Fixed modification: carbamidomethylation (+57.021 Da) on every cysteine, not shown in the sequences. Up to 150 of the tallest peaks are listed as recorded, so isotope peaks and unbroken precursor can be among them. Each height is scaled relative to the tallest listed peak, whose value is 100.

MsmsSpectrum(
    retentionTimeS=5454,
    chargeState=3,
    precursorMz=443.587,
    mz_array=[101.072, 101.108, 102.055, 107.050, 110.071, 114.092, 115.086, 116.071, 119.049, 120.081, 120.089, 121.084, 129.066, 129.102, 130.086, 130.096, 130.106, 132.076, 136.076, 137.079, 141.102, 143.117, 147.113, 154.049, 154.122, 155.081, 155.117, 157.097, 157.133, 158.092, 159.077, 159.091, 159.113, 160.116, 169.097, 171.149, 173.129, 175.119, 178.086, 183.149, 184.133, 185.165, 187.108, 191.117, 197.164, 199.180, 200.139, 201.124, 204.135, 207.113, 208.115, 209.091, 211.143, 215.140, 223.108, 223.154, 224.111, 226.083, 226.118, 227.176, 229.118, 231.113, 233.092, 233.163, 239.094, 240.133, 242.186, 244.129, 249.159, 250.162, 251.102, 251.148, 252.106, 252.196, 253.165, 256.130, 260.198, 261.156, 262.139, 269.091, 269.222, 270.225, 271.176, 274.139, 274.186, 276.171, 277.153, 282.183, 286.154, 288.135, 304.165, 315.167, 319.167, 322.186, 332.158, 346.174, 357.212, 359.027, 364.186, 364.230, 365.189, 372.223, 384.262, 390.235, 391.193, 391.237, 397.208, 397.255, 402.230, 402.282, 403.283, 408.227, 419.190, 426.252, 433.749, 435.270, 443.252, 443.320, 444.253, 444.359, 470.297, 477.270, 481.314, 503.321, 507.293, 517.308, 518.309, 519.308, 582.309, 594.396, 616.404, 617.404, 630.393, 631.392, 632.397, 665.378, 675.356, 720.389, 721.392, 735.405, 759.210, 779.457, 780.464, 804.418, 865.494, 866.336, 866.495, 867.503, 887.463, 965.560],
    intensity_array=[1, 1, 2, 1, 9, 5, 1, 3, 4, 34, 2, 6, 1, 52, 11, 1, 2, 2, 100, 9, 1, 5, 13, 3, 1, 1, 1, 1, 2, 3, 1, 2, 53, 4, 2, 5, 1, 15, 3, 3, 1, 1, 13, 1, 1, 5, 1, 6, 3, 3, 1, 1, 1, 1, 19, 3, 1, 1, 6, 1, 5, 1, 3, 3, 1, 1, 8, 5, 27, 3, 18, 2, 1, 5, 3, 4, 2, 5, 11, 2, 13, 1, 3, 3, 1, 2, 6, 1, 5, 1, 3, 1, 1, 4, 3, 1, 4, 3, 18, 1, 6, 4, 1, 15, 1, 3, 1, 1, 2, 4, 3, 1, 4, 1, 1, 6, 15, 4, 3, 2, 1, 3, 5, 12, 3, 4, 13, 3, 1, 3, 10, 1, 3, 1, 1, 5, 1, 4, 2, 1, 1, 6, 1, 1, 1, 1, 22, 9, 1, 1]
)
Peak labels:
y1	147.113
y2	262.139
y3	390.235
y4	503.321
y5	616.404
y6	779.457
y7	866.495
y7^2	433.749
y8	965.560
b2	277.153
b3	364.186
y1-H2O	129.102
y1-NH3	130.086
y2-H2O	244.129
y3-H2O	372.223
y3-NH3^2	187.108
b3-H2O	346.174
a2	249.159
SVS-H2O internal	256.130
SVS internal	274.139
LKD internal	357.212
LLKD internal	470.297
SYLL internal	477.270
imm. K	101.108
imm. Y	136.076
y1-H2O M+1	130.106
imm. Y M+1	137.079
a2 M+1	250.162
b3 M+1	365.189
y3 M+1	391.237
y5 M+1	617.404
y6 M+1	780.464
y7 M+1	867.503
Rank 1: LYSVSYLLKDK
Confidence: confident
Competing matches: -
Chemical formula: C63H101N13O18; Calculated mass: 1327.7388 Da; Source protein: Filamin-A (FLNA, P21333); Taxon: Homo sapiens; Observed mass: 1327.739 Da

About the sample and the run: Sample species: Homo sapiens. Recorded for this sample: strain: primary human umbilical vein endothelial cells (HUVEC); material: cells; extract: nuclear protein fraction; treatment: untreated control; method: Q Exactive, data-dependent label-free. Proteolysis was carried out with trypsin. Fragmentation: HCD.